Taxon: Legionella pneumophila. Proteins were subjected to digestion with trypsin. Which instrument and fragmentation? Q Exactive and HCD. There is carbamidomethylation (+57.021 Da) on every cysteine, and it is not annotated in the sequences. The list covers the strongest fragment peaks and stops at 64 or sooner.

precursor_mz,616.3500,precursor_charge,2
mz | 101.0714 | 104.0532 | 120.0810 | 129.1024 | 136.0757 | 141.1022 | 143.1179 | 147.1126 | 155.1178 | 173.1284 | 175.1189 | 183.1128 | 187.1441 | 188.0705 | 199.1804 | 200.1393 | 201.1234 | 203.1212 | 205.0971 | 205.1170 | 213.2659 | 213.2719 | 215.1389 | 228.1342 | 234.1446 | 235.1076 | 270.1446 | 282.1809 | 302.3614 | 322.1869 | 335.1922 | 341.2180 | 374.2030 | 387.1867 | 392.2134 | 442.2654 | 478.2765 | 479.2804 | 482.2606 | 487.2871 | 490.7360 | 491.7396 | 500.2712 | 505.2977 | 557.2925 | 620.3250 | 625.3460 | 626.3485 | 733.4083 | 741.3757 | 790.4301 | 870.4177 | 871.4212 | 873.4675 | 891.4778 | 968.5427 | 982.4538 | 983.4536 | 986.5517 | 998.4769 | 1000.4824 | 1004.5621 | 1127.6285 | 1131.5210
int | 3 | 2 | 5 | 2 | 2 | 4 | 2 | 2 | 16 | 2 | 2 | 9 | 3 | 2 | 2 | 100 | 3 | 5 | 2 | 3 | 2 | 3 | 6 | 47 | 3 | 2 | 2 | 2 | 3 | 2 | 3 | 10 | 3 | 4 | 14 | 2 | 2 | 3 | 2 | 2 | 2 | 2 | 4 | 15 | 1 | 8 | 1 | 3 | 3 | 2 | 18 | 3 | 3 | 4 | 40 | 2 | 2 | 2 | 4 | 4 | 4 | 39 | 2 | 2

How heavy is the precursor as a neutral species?
1230.685 Da, where the mass equals 2 times (m/z − 1.00728).

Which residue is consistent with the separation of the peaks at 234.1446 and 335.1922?
The two peaks differ by 101.0476; this matches threonine (T), residue mass 101.0477.

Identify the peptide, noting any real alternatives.
NIITGLDIGTSK
How sure: firm
Other possibilities: n/a

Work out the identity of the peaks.
129.10 y1-H2O, 147.11 y1, 187.14 int IT-CO, 200.14 a2, 215.14 int IT, 228.13 b2, 234.14 y2, 335.19 y3, 341.22 b3, 374.20 y4-H2O, 387.19 int TGLD, 392.21 y4, 442.27 b4, 482.26 b5-NH3, 487.29 y5-H2O, 505.30 y5, 620.33 y6, 733.41 y7, 790.43 y8, 873.47 y9-H2O, 891.48 y9, 986.55 y10-H2O, 1004.56 y10